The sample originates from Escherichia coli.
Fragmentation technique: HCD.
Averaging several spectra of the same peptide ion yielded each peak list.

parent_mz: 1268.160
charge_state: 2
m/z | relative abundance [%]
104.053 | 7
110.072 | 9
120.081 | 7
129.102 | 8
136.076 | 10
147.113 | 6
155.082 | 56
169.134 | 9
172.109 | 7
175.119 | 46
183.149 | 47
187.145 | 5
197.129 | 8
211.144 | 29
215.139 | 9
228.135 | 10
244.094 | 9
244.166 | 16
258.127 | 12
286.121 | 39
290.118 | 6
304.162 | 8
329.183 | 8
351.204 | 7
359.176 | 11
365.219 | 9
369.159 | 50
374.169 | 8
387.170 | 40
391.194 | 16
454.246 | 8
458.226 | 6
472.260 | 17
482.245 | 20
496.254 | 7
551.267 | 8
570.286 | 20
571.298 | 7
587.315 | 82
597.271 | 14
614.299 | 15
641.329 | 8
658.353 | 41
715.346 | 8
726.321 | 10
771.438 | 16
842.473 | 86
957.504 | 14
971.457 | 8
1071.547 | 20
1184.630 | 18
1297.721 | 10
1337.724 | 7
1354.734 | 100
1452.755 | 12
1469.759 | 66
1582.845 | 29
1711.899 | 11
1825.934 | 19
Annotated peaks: {"y1+": 175.12, "y2+": 304.16, "y3+": 391.19, "y5+": 587.32, "y6+": 658.35, "y7+": 771.44, "y8+": 842.47, "y9+": 957.50, "y10+": 1071.55, "y11+": 1184.63, "y12+": 1297.72, "y13+": 1354.73, "y14+": 1469.76, "y15+": 1582.85, "y16+": 1711.90, "y17+": 1825.93, "b2+": 211.14, "b4+": 365.22, "b5+": 496.25, "y3-NH3+": 374.17, "y5-NH3+": 570.29, "y6-NH3+": 641.33, "a2+": 183.15, "int PG": 155.08, "int PV-CO": 169.13, "int TL-CO": 187.15, "int PV": 197.13, "int TL": 215.14, "int LN": 228.14, "int NE": 244.09, "int PGM": 286.12, "int GMT": 290.12, "int TLN": 329.18, "int PGMT": 387.17, "int TLNE": 458.23, "int PGMTLN": 614.30, "imm. M": 104.05, "y5-NH3+ isotope": 571.30}
Peptide candidates:
1) PLPGMTLNELN[+0.9840]GLLNDALAPVSER (99%)
Monoisotopic mass: 2534.3050 Da
Bond coverage: 19 of 23
Protein: Acetylornithine deacetylase (argE, P23908)
Position in protein: 265-288
Protein's organism: Escherichia coli